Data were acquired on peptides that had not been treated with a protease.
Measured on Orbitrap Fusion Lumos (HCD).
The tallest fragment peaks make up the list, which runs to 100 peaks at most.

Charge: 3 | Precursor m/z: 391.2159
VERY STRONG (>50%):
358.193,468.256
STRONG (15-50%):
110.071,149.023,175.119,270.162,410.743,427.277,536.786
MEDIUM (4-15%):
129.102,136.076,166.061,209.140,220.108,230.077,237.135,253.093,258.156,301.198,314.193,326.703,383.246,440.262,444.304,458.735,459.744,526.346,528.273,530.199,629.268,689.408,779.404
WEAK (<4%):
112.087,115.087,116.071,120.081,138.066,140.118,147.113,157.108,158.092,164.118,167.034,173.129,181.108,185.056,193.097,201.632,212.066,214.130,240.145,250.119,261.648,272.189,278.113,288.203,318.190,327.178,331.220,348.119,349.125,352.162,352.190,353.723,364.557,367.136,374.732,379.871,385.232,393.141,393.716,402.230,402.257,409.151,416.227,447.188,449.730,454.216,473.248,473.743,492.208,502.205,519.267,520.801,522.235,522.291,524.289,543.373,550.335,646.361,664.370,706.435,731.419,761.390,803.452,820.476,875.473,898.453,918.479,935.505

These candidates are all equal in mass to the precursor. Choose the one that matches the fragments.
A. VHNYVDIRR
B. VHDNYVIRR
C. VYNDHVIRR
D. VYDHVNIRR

Pick B, VHDNYVIRR. A count of matched b and y ions gives 7 for A, 15 for B, 8 for C and 4 for D.

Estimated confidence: 99%
Marked peaks:
y1 175.12
y2 331.22
y3 444.30
y4 543.37
y4++ 272.19
y5 706.44
y5++ 353.72
y6 820.48
y6++ 410.74
y7 935.51
y7++ 468.26
y8++ 536.79
y8+++ 358.19
b2 237.14
b3 352.16
b5 629.27
y1-H2O 157.11
y1-NH3 158.09
y2-NH3 314.19
y3-NH3 427.28
y4-NH3 526.35
y5-NH3 689.41
y6-NH3 803.45
y6-NH3++ 402.23
y7-NH3 918.48
y7-NH3++ 459.74
y8-NH3++ 528.27
a2 209.14
int DN 230.08
int NY-CO 250.12
int HD 253.09
int NY 278.11
int HDN 367.14
int DNY 393.14
int DNYV 492.21
int HDNY 530.20
imm(H) 110.07
imm(R-NH3) 112.09
imm(Y) 136.08